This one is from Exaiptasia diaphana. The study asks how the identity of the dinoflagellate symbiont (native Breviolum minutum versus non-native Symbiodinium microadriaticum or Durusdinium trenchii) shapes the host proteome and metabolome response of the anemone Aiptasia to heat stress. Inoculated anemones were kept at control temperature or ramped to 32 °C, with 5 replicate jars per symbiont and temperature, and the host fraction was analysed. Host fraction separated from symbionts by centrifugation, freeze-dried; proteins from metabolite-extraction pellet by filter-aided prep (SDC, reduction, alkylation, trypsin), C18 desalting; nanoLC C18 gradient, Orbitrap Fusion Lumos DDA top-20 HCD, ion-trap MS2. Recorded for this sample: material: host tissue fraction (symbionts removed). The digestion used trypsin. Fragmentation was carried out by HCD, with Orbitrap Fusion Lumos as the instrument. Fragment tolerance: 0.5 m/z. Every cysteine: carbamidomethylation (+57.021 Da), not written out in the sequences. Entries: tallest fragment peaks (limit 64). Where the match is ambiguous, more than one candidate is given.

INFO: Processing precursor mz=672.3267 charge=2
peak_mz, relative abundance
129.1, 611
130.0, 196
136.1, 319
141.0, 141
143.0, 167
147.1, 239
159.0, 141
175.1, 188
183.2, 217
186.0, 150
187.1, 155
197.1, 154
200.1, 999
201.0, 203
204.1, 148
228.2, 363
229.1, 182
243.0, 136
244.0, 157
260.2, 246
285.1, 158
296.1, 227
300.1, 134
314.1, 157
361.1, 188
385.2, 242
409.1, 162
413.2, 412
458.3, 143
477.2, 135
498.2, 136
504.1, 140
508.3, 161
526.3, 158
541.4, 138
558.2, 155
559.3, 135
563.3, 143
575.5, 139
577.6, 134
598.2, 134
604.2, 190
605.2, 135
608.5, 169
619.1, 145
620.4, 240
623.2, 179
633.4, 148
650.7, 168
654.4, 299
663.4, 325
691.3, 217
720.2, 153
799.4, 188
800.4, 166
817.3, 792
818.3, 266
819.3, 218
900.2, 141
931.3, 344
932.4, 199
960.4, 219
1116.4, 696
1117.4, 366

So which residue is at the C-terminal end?
Lysine, K.

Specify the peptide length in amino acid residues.
Number of residues: 12.

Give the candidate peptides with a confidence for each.
NLGQNPTDDEIK [99%]

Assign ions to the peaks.
129.1 is y1-H2O, 147.1 is y1, 200.1 is a2, 228.2 is b2, 260.2 is y2, 285.1 is b3, 385.2 is a4, 413.2 is b4, 663.4 is p-H2O^2+, 720.2 is y6, 799.4 is y7-H2O, 817.3 is y7, 818.3 is y7 13C, 931.3 is y8, 932.4 is y8 13C, 1116.4 is y10, 1117.4 is y10 13C

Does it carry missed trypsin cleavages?
The peptide contains none.